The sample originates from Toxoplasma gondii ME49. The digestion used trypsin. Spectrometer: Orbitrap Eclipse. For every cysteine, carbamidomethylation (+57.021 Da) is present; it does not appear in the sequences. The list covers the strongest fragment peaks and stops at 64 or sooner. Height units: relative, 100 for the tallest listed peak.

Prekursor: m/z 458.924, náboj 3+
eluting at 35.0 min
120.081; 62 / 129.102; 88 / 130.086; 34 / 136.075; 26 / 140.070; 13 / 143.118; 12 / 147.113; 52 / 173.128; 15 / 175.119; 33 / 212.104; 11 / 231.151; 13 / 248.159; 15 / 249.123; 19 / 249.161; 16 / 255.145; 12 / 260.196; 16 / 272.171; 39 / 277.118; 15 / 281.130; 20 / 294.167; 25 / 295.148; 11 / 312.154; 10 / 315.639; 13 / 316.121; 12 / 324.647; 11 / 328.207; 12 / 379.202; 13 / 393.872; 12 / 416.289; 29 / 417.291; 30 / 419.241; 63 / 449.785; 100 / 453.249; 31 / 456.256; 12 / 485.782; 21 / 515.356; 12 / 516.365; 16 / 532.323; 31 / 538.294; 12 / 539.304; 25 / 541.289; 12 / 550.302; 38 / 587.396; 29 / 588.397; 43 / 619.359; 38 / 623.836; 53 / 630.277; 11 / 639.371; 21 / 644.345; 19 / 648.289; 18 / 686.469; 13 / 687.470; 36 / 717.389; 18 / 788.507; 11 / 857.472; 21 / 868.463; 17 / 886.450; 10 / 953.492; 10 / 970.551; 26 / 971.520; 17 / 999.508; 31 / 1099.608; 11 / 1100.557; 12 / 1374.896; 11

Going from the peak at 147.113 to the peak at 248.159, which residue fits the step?
With a residue mass of 101.048, threonine (T) matches the gap of 101.046.

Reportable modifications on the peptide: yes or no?
No reportable modification.

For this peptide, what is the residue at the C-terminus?
That is lysine (K).

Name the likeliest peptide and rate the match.
KFELGRPPAMTK
Estimated probability: 99%
Other contenders: none found

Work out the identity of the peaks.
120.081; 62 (Imm-F) / 129.102; 88 (y1-H2O) / 130.086; 34 (y1-NH3) / 136.075; 26 (none) / 140.070; 13 (none) / 143.118; 12 (none) / 147.113; 52 (y1) / 173.128; 15 (none) / 175.119; 33 (none) / 212.104; 11 (none) / 231.151; 13 (none) / 248.159; 15 (y2) / 249.123; 19 (none) / 249.161; 16 (none) / 255.145; 12 (none) / 260.196; 16 (none) / 272.171; 39 (none) / 277.118; 15 (none) / 281.130; 20 (none) / 294.167; 25 (none) / 295.148; 11 (none) / 312.154; 10 (none) / 315.639; 13 (none) / 316.121; 12 (none) / 324.647; 11 (none) / 328.207; 12 (none) / 379.202; 13 (y3) / 393.872; 12 (none) / 416.289; 29 (none) / 417.291; 30 (none) / 419.241; 63 (none) / 449.785; 100 (none) / 453.249; 31 (prec-NH3 3+) / 456.256; 12 (internal ELGR) / 485.782; 21 (y9 2+) / 515.356; 12 (none) / 516.365; 16 (none) / 532.323; 31 (none) / 538.294; 12 (none) / 539.304; 25 (none) / 541.289; 12 (y10-H2O 2+) / 550.302; 38 (y10 2+) / 587.396; 29 (none) / 588.397; 43 (none) / 619.359; 38 (none) / 623.836; 53 (y11 2+) / 630.277; 11 (none) / 639.371; 21 (none) / 644.345; 19 (y6) / 648.289; 18 (none) / 686.469; 13 (none) / 687.470; 36 (none) / 717.389; 18 (none) / 788.507; 11 (none) / 857.472; 21 (y8) / 868.463; 17 (none) / 886.450; 10 (none) / 953.492; 10 (none) / 970.551; 26 (y9) / 971.520; 17 (none) / 999.508; 31 (none) / 1099.608; 11 (y10) / 1100.557; 12 (none) / 1374.896; 11 (none)

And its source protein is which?
40S ribosomal protein S8 (RPS8, A0A125YN52), residues 26 to 37.

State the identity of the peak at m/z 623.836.
m/z 623.836 is labelled y11 2+, which refers to the last 11 residues (FELGRPPAMTK), charge 2+.

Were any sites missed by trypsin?
1; cleavage was missed after K1.